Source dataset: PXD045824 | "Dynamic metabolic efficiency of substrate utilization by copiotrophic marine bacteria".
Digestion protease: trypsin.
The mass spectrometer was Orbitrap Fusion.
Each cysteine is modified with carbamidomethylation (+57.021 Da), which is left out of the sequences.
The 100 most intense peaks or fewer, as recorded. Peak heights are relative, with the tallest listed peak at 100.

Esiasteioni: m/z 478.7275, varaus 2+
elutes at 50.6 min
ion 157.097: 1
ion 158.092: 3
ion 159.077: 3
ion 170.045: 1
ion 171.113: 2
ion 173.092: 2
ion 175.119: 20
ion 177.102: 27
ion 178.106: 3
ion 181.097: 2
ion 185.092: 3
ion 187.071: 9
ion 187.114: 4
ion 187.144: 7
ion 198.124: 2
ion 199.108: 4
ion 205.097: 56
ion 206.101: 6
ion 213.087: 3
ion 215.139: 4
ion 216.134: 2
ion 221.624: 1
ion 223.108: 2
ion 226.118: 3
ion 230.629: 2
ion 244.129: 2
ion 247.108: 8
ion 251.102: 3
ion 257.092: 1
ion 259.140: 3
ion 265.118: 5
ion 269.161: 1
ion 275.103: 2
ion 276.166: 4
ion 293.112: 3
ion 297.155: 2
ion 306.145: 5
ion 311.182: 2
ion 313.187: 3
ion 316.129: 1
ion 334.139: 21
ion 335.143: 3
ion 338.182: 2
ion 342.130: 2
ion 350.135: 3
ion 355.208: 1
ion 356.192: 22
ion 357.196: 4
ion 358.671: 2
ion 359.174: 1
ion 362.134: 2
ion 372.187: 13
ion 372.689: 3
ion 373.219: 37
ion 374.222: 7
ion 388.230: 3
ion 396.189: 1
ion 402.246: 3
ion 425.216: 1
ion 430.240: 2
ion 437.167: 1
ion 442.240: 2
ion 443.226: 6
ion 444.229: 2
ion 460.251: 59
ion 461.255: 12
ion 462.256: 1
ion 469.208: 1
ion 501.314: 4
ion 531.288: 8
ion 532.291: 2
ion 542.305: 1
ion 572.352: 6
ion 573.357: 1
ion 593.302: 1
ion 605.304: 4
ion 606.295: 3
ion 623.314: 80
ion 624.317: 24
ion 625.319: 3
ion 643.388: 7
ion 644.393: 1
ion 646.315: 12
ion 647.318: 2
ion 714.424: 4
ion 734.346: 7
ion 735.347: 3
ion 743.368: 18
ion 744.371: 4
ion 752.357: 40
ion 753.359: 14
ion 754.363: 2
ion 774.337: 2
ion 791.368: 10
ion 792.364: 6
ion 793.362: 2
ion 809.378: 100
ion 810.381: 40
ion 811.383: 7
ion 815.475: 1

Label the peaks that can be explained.
809.378: y7, 623.314: y5, 460.251: y4, 205.097: b2, 752.357: y6, 810.381: y7 13C, 373.219: y3, 177.102: a2, 624.317: y5 13C, 356.192: y3-NH3, 334.139: b3, 175.119: y1, 753.359: y6 13C, 461.255: y4 13C, 791.368: y7-H2O, 187.071: GE internal, 811.383: y7 13C2, 734.346: y6-H2O, 374.222: y3 13C, 443.226: y4-NH3, 792.364: y7-H2O 13C, 206.101: b2 13C, 306.145: a3, 265.118: EY-CO internal, 605.304: y5-H2O, 276.166: y2, 357.196: y3-NH3 13C, 199.108: PT internal, 335.143: b3 13C, 625.319: y5 13C2, 350.135: GEY internal, 259.140: y2-NH3, 735.347: y6-H2O 13C, 159.077: GE-CO internal, 158.092: y1-NH3, 293.112: EY internal, 178.106: a2 13C, 251.102: YS internal, 185.092: SP internal, 275.103: EY-H2O internal, 171.113: PT-CO internal, 754.363: y6 13C2, 223.108: YS-CO internal, 442.240: y4-H2O, 230.629: y4(2+), 444.229: y4-NH3 13C, 181.097: PT-H2O internal, 793.362: y7-H2O 13C2, 437.167: GEYS internal, 396.189: y7-H2O(2+), 355.208: y3-H2O, 462.256: y4 13C2, 157.097: SP-CO internal, 221.624: y4-H2O(2+), 316.129: b3-H2O

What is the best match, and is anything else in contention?
FGEYSPTR (99%)

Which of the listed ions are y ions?
y1, y2, y3, y4, y5, y6 and y7.